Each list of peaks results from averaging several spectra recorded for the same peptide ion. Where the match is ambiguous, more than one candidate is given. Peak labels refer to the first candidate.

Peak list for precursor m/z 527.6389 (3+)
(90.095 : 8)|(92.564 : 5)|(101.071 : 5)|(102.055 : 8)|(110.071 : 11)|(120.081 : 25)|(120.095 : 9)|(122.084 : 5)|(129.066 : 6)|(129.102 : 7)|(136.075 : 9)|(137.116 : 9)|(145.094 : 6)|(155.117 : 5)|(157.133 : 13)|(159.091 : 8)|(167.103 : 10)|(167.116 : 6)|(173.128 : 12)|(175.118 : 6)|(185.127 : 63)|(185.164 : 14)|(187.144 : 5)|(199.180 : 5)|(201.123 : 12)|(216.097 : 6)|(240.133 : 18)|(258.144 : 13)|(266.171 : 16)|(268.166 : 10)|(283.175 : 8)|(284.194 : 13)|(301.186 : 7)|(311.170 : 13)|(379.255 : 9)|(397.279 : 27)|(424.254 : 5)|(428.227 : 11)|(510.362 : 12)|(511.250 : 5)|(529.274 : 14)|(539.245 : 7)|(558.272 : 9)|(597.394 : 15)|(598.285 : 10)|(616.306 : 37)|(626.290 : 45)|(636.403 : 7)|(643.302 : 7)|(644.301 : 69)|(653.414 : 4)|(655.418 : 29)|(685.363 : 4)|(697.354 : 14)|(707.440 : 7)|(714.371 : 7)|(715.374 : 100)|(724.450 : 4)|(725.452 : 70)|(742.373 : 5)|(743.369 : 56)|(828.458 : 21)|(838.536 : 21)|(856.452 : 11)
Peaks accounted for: 101.071 internal AG-CO, 102.055 Imm-E, 120.081 Imm-F, 129.066 internal AG, 167.116 y1-H2O+, 173.128 internal SI-CO, 185.127 y1+, 201.123 internal SI, 216.097 internal AGS, 240.133 internal GSI-H2O, 258.144 internal GSI, 284.194 y2+, 397.279 y3+, 428.227 b4+, 510.362 y4+, 597.394 y5+, 616.306 a6+, 626.290 b6-H2O+, 636.403 y6-H2O+, 644.301 b6+, 707.440 y7-H2O+, 715.374 a7+, 725.452 y7+, 743.369 b7+, 828.458 a8+, 838.536 y8+, 856.452 b8+
Rank 1: R(+10.01)FGGESVLAGSIIVR(+10.01) (prob. 0.99)
Elemental formula: C57[13C]12H117N13[15N]8O20 | Backbone bonds with an ion: 9 of 14 | Protein match: Large ribosomal subunit protein bL27 (rpmA, P0A7L8) | Protein positions: 25-39 | Species: Escherichia coli | Residues the ladder does not order: R1-G4, E5-S6, A9-G10

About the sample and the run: In terms of species, the sample is from Escherichia coli. Peptides were fragmented with HCD.